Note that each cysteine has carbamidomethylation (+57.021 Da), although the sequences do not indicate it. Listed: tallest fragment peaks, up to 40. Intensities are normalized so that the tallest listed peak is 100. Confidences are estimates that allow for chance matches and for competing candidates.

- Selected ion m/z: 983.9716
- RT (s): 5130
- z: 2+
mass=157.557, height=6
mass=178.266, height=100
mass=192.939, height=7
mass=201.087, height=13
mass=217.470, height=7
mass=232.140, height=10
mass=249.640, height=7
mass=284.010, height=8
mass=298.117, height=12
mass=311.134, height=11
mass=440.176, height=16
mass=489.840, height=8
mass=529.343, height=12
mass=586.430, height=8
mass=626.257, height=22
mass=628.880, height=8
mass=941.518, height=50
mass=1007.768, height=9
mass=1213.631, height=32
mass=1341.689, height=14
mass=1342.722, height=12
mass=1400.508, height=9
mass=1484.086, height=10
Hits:
  (pyro)-QQAEWQSGQPWELALGR [90%]
Elemental formula: C88H127N25O27; Error: -2.4 ppm; From protein: Apolipoprotein E (APOE, P05770); Protein positions: 34-50; Precursor neutral mass: 1965.929 Da
Fragment matches: 201.087 is internal AE, 232.140 is y2, 311.134 is b3, 440.176 is b4, 529.343 is y5, 626.257 is b5, 941.518 is y8, 1213.631 is y11, 1341.689 is y12

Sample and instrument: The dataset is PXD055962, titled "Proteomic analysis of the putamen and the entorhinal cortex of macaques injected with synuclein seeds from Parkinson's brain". Recorded for this sample: organism: Papio (baboon). Cleavage enzyme: trypsin. Tandem mass spectra were obtained on Orbitrap Fusion Lumos by means of HCD fragmentation.